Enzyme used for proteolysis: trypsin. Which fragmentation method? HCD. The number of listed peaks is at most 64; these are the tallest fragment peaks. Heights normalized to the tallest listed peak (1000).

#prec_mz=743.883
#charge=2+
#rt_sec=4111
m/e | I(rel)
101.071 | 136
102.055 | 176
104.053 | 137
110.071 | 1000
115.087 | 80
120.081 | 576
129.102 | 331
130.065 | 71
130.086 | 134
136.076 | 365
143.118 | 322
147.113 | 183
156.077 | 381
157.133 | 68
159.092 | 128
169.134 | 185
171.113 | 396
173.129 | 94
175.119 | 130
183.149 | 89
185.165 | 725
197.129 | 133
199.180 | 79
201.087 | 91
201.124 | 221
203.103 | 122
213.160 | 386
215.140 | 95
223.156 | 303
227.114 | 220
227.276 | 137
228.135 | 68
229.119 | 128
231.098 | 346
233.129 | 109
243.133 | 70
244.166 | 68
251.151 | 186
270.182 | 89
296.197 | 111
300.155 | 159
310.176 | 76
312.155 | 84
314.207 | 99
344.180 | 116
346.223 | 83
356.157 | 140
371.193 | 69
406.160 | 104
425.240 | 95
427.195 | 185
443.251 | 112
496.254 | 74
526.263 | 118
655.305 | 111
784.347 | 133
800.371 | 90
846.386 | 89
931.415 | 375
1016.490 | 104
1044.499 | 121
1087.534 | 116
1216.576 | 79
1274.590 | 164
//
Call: IVTEIFEEVAEAH [90%]
Mods: none
Formula: C67H103N15O23
Theoretical neutral mass: 1485.7351 Da
Share of listed intensity explained: 65%
Bond coverage: 11 of 12
Residues the ladder does not order: I1-V2
Marked peaks: 156.08 -> y1, 227.11 -> y2, 356.16 -> y3, 427.20 -> y4, 526.26 -> y5, 655.31 -> y6, 784.35 -> y7, 931.42 -> y8, 1044.50 -> y9, 1274.59 -> y11, 213.16 -> b2, 314.21 -> b3, 443.25 -> b4, 296.20 -> b3-H2O, 425.24 -> b4-H2O, 185.17 -> a2, 143.12 -> internal-VA-CO, 171.11 -> internal-VA, 173.13 -> internal-VT-CO, 201.09 -> internal-AE, 201.12 -> internal-VT, 203.10 -> internal-TE-CO, 215.14 -> internal-EI-CO, 229.12 -> internal-EV, 231.10 -> internal-TE, 243.13 -> internal-EI, 300.16 -> internal-EVA, 344.18 -> internal-TEI, 371.19 -> internal-VAEA, 406.16 -> internal-FEE, 102.06 -> immonium E, 110.07 -> immonium H, 120.08 -> immonium F